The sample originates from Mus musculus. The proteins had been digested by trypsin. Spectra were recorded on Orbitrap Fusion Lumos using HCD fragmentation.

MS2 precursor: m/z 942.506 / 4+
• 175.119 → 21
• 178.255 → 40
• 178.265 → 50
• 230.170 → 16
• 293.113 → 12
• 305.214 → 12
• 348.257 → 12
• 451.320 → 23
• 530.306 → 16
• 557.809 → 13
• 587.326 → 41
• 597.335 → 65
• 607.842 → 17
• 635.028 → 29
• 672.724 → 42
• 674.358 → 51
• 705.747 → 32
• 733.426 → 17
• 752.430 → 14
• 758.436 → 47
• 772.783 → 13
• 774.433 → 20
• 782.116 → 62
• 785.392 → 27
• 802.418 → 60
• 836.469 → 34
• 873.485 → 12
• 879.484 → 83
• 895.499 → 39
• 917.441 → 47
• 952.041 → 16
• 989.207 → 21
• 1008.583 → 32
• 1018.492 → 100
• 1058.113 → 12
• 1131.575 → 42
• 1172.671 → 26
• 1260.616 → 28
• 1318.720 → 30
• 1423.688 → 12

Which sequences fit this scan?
{"(tmtpro)-C(cam)LREEIHK(tmtpro)DLLVTGAYEITDQSGGAGGLR": "near certain"}

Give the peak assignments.
y1 (175.12); int. YE (293.11); whole tag (305.21); y6 (530.31); y7 (587.33); b9(3+) (597.34); b10(3+) (635.03); b11(3+) (672.72); y8 (674.36); b12(3+) (705.75); b14(3+) (758.44); b15(3+) (782.12); y9-17 (785.39); y9 (802.42); b16(3+) (836.47); b17(3+) (879.48); b9(2+) (895.50); y10 (917.44); b10(2+) (952.04); b20(3+) (989.21); b11(2+) (1008.58); y11 (1018.49); b12(2+) (1058.11); y12 (1131.58); b15(2+) (1172.67); y13 (1260.62); b17(2+) (1318.72); y14 (1423.69)

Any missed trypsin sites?
The number of missed sites is 2: after R3 and K8.

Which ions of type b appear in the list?
b9, b10, b11, b12, b14, b15, b16, b17 and b20.

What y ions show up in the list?
y1, y6, y7, y8, y9, y10, y11, y12, y13 and y14.